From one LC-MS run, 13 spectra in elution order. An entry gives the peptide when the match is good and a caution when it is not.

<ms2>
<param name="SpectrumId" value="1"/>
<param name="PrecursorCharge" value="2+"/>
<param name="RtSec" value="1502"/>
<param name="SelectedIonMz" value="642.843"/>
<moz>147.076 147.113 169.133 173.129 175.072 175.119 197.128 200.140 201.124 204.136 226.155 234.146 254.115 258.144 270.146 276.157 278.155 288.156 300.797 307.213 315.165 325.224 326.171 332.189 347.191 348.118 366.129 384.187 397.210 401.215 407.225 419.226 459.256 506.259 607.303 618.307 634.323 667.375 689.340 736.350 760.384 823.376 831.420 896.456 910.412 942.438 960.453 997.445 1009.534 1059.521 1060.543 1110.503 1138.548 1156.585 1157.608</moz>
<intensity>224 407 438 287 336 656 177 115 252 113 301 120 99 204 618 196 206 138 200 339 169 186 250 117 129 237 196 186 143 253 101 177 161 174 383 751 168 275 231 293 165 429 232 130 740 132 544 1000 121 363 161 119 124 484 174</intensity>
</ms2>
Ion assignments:
- y1, 147.11
- y2, 276.16
- y3, 347.19
- y6, 618.31
- y7, 689.34
- y8, 760.38
- y9, 831.42
- y10, 960.45
- y11, 1059.52
- y12, 1156.59
- b2, 226.16
- b3, 325.22
- b7, 667.38
- b9^2, 419.23
- b11, 1009.53
- y2-18, 258.14
- y10-18, 942.44
- b3-18, 307.21
- parent-17^2, 634.32
- int(PVE), 326.17
- int(PVEA), 397.21
Hits:
#1 KPVEAAAP[Oxidation]GTAEK (70%)
#2 something unlisted (30%)

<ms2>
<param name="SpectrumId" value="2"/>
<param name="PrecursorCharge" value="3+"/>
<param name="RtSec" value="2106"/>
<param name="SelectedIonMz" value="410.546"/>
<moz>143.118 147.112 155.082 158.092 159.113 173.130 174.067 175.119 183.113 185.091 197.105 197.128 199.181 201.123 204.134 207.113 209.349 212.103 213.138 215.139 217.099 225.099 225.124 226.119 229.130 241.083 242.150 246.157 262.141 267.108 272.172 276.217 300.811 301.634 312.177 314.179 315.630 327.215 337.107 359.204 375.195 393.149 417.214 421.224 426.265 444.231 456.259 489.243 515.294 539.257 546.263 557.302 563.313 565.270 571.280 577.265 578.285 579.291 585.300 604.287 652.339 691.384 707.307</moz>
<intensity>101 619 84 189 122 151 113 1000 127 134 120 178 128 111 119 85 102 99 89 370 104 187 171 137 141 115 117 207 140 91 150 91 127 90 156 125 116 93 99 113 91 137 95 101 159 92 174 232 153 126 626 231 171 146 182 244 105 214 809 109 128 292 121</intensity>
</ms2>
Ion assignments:
- y1, 175.12
- y2, 246.16
- y3, 375.20
- y4, 489.24
- y5, 546.26
- b3, 327.22
- b4, 456.26
- b5, 585.30
- y1-17, 158.09
- y2-17, 229.13
- y10-17^2, 578.29
- b2-17, 197.11
- a5, 557.30
Hits:
#1 GRLEEVGNQ[Deamidated]AR (75%)
#2 GRLEEVGN[Deamidated]QAR (20%)

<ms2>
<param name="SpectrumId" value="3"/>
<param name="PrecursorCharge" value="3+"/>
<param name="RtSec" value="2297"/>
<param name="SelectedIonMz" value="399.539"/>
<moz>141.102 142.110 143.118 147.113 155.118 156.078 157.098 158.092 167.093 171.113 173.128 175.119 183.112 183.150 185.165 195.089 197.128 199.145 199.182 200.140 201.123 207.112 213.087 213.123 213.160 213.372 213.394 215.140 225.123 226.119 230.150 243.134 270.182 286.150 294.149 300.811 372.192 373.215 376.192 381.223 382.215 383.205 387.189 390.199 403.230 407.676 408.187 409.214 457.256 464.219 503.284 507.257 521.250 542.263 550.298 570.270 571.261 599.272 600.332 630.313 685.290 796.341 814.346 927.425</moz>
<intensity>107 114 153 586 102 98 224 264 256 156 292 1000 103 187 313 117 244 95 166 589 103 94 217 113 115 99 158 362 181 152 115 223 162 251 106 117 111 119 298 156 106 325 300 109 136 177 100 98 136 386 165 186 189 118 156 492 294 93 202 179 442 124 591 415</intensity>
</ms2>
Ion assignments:
- y1, 175.12
- y3, 376.19
- y4, 570.27
- y6, 814.35
- y6^2, 407.68
- y7, 927.43
- y7^2, 464.22
- y9^2, 542.26
- b2, 171.11
- b3, 270.18
- y1-17, 158.09
- y6-18, 796.34
- a2, 143.12
Hits:
#1 LGVIEDH[Carbamidomethyl]SNR (75%)
#2 something unlisted (25%)

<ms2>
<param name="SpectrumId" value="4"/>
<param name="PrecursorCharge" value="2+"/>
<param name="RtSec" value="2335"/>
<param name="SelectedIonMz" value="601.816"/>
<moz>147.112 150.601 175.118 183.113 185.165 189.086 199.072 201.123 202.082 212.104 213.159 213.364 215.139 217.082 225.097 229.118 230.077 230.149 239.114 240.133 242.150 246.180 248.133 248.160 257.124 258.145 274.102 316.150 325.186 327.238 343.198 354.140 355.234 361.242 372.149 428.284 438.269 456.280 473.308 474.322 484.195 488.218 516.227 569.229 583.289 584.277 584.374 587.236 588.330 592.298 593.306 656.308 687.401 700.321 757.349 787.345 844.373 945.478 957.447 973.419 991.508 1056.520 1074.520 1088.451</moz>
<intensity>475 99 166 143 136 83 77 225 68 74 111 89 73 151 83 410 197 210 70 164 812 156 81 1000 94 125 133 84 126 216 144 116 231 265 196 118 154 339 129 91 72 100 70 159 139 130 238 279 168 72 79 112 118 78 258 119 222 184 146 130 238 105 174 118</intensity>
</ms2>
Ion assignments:
- y1, 147.11
- y2, 246.18
- y4, 473.31
- y5, 588.33
- y6, 687.40
- y8, 945.48
- y9, 1074.52
- b2, 258.15
- b4, 516.23
- b7, 844.37
- b8, 957.45
- b9, 1056.52
- y4-17, 456.28
- b2-18, 240.13
- a2, 230.15
- parent-17^2, 593.31
Hits:
#1 KEEEVN[Deamidated]NLVK (95%)
#2 KEEEVNN[Deamidated]LVK (5%)
Mods: deamidation on N6 | Explained intensity: 26% | Organism: Rattus norvegicus

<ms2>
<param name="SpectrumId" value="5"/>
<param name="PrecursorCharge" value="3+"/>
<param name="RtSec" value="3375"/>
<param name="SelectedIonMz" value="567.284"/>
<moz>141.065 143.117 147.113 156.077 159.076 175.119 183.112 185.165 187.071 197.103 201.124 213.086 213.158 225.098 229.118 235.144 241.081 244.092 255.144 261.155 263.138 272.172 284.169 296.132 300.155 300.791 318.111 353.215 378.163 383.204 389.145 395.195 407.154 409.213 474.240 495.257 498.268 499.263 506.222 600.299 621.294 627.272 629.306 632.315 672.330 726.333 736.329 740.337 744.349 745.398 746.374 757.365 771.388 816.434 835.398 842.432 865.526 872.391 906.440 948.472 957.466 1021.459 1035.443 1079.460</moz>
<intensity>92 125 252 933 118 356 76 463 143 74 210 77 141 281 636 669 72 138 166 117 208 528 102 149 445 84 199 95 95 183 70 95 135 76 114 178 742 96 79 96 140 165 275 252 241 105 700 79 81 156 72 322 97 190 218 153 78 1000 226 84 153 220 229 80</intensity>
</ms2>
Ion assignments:
- y1, 156.08
- y2, 255.14
- y4, 383.20
- y6, 627.27
- y7, 726.33
- y10, 1079.46
- y14^2, 744.35
- b2, 213.16
- a2, 185.17
Hits:
#1 VISHAISEHVEDAGVH (80%)
#2 something unlisted (20%)

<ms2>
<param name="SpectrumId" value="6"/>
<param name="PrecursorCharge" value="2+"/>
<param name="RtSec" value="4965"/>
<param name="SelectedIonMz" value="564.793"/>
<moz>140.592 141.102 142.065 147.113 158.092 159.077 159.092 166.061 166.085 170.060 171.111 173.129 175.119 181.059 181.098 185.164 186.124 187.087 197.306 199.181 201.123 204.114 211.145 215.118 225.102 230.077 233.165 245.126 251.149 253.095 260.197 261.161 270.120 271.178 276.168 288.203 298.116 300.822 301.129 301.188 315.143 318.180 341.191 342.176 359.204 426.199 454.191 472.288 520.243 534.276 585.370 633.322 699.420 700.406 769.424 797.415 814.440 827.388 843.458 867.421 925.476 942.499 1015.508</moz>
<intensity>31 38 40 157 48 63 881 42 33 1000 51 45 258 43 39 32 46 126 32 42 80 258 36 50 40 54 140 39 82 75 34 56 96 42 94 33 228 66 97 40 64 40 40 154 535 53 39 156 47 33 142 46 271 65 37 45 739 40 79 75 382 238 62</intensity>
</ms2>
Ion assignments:
- y1, 175.12
- y3, 359.20
- y4, 472.29
- y5, 585.37
- y6, 699.42
- y7, 814.44
- y8, 942.50
- b2, 315.14
- y1-17, 158.09
- y2-17, 245.13
- y3-18, 341.19
- y3-17, 342.18
- y7-17, 797.42
- y8-17, 925.48
- b2-17, 298.12
- int(LP), 211.15
- int(N[Deamidated]N), 230.08
- imm W, 159.09
Hits:
#1 WQN[Deamidated]NLLPSR (70%)
#2 WQNN[Deamidated]LLPSR (30%)

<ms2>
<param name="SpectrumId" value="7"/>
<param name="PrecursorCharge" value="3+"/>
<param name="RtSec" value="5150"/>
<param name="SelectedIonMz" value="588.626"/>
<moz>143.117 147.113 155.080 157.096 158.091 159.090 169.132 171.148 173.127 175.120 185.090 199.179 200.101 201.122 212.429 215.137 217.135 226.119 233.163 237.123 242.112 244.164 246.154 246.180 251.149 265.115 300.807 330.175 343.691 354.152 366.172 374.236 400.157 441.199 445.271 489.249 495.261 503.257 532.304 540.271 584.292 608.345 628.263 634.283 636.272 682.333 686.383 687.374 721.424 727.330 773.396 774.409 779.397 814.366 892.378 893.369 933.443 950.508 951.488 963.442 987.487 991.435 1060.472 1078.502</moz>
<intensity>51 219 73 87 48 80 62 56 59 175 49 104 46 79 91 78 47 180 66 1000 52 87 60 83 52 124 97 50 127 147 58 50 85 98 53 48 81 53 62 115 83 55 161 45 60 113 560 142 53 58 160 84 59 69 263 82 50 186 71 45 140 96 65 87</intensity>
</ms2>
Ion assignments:
- y1, 147.11
- y2, 246.18
- y3, 374.24
- y4, 445.27
- y5, 532.30
- y7, 686.38
- y7^2, 343.69
- y8, 773.40
- y10, 987.49
- b2, 265.12
- b7, 892.38
- b8, 991.44
- b9-18, 1060.47
- a2, 237.12
- int(SPG), 242.11
- int(S[Formyl]HI), 366.17
- int(FS[Formyl]H), 400.16
- int(PGSAQV), 540.27
Hits:
#1 TYFS[Formyl]HIDVSPGSAQVK (65%)
#2 something unlisted (35%)

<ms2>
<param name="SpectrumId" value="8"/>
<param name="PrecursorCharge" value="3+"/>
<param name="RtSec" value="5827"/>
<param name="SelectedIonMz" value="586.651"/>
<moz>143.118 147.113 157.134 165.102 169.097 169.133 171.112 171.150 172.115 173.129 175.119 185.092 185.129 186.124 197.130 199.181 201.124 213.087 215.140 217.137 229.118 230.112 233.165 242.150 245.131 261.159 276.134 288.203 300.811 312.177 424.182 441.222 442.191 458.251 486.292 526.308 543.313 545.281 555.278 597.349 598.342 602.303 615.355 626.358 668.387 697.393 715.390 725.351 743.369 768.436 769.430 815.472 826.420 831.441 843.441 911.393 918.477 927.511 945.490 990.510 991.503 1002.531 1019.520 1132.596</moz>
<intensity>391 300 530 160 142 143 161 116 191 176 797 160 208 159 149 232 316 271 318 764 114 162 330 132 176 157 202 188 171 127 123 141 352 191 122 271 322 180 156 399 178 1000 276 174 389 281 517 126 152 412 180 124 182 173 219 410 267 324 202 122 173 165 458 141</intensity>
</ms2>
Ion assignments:
- y1, 175.12
- y3, 458.25
- y4, 545.28
- y5, 602.30
- y6, 715.39
- y7, 843.44
- y8, 990.51
- y10, 1132.60
- b2, 171.11
- b6, 626.36
- b7, 697.39
- b8, 768.44
- y3-17, 441.22
- y7-17, 826.42
- b12-18^2, 598.34
- a2, 143.12
Hits:
#1 AVK[Carbamidomethyl]AAQAAFQLGSPWR (65%)
#2 something unlisted (35%)

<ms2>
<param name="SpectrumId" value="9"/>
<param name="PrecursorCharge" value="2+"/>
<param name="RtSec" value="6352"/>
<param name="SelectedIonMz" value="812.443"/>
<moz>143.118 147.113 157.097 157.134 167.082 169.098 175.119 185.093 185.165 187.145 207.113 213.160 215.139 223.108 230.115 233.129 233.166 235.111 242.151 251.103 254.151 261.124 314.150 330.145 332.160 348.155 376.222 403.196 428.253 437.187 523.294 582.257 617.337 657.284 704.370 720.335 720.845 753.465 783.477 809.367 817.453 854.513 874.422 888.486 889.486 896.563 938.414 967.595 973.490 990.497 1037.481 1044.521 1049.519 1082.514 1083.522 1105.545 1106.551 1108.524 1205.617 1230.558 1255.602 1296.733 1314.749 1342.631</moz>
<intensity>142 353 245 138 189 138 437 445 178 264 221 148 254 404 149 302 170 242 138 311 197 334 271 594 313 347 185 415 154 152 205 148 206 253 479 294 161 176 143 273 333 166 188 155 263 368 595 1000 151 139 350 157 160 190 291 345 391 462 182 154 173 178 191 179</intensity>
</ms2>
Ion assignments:
- y6, 657.28
- b2, 215.14
- b8, 783.48
- b9, 896.56
- b10, 967.60
- b13, 1314.75
- b3-18, 254.15
- b13-18, 1296.73
- a2, 187.15
Hits:
#1 ITGLGVK[Carbamidomethyl]GIAPYSYAG (35%)
#2 something unlisted (65%)

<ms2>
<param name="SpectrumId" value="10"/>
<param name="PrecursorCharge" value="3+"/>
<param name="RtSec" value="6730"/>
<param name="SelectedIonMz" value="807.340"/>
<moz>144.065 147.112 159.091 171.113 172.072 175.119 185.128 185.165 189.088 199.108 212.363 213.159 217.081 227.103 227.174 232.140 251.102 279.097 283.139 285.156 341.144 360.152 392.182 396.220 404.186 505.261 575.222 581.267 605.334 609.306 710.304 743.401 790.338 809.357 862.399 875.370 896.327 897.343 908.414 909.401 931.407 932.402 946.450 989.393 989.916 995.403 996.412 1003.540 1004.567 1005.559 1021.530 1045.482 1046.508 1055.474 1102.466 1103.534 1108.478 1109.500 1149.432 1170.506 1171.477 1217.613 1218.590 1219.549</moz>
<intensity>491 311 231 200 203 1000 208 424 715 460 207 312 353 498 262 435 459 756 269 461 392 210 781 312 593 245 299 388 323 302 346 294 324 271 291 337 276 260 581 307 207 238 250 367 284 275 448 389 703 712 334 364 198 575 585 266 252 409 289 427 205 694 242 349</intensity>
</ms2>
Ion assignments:
- y1, 175.12
- y4, 581.27
- y5, 710.30
- y6^2, 404.19
- y7, 908.41
- y8, 1055.47
- y9, 1170.51
- y14^2, 875.37
- y15^2, 932.40
- y18^2, 1102.47
- b2, 217.08
- y6-17, 790.34
- a2, 189.09
- int(PEN), 341.14
Hits:
#1 DTPENNPDTPFDFTPENYER + a sodium ion in place of a proton (+21.982 Da) (site open) (90%)
Organism: Rattus norvegicus

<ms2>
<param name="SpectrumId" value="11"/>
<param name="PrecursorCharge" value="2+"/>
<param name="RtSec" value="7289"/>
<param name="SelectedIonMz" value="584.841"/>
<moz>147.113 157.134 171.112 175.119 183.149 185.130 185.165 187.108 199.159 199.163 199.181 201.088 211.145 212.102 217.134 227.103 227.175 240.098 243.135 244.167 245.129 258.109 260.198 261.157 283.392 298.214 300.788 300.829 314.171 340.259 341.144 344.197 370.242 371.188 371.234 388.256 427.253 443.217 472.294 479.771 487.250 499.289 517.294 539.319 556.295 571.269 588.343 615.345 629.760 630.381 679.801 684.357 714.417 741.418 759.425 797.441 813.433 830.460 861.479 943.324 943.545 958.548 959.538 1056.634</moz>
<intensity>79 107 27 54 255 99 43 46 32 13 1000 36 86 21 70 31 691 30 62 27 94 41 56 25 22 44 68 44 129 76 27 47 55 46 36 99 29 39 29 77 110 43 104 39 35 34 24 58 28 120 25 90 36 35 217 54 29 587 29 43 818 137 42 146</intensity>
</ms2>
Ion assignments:
- y1, 147.11
- y2, 261.16
- y4, 487.25
- y5, 615.35
- y6, 714.42
- y7, 861.48
- y8, 958.55
- y8^2, 479.77
- b2, 211.15
- a2, 183.15
Hits:
#1 PLPFVKPENK (90%)
Mods: none | Explained intensity: 13%

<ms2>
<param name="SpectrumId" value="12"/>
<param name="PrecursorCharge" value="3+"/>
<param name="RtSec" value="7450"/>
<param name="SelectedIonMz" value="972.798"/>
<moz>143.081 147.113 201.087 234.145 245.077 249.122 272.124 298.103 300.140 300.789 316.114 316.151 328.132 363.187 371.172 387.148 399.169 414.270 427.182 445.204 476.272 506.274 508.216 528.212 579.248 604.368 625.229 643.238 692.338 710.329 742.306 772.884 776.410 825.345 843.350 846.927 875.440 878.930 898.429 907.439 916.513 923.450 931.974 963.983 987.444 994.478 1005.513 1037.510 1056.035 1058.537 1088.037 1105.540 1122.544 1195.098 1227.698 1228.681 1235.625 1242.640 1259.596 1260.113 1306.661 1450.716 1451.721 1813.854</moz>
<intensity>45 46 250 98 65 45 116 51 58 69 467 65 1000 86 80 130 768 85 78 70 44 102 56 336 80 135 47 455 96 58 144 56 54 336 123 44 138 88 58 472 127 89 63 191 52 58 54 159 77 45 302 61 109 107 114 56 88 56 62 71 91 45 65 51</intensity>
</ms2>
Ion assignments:
- y1, 147.11
- y2, 234.15
- y3, 363.19
- y4, 476.27
- y5, 604.37
- y7, 776.41
- y8, 923.45
- y9, 994.48
- y10, 1122.54
- y11, 1235.63
- y12, 1306.66
- y14^2, 772.88
- y16^2, 878.93
- y17, 1813.85
- y17^2, 907.44
- y18^2, 963.98
- y19^2, 1037.51
- y20^2, 1088.04
- y22^2, 1195.10
- y23^2, 1259.60
- b3, 328.13
- b4, 399.17
- b5, 528.21
- b6, 643.24
- b7, 742.31
- b8, 843.35
- y16-64^2, 846.93
- y17-64^2, 875.44
- y17-18^2, 898.43
- y19-64^2, 1005.51
- y20-64^2, 1056.04
- b6-18, 625.23
- b8-18, 825.35
- a3, 300.14
- a4, 371.17
- int(AA), 143.08
- int(AE), 201.09
- int(ED), 245.08
- int(TF), 249.12
- int(AAE), 272.12
- int(AED-18), 298.10
- int(AED), 316.11
- int(DVT), 316.15
- int(AAED), 387.15
Hits:
#1 C[Pyro-carbamidomethyl]LAAEDVTFIGPDTHAIQAM[Oxidation]GDKIESK (70%)
#2 something unlisted (30%)

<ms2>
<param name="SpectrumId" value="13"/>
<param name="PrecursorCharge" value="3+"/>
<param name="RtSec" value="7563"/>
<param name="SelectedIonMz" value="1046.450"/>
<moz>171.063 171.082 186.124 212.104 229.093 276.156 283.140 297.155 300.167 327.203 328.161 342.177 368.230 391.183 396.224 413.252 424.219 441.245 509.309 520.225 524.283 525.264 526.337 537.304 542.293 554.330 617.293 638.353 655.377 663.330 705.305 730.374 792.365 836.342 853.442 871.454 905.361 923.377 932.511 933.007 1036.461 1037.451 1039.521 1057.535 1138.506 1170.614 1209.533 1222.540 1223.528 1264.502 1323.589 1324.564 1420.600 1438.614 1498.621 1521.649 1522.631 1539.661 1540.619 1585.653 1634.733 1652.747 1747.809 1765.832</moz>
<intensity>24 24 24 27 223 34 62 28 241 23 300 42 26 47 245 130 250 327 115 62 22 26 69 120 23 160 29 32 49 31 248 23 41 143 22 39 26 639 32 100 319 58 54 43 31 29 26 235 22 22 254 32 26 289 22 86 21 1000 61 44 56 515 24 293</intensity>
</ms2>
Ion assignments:
- y5, 663.33
- y6, 792.37
- y8, 1037.45
- y9, 1138.51
- y10, 1209.53
- y11, 1324.56
- y13, 1498.62
- y14, 1585.65
Hits:
#1 GDITSVFC[Carbamidomethyl]MTEPNVSSSDATNMEC[Carbamidomethyl]SIQR selected as M+1 (85%)
#2 something unlisted (15%)
Mods: carbamidomethylation on C8 and carbamidomethylation on C24 | Explained intensity: 4% | Organism: Rattus norvegicus

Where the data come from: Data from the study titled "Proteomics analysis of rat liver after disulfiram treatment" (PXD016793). Species: Rattus norvegicus. Sample conditions: strain: Sprague-Dawley; material: liver; treatment: none (standard diet alone); dose: 0 mg/kg body weight; medium: standard diet; time: 12 weeks. Proteins were subjected to digestion with trypsin. MS/MS on Q Exactive, fragmentation by HCD.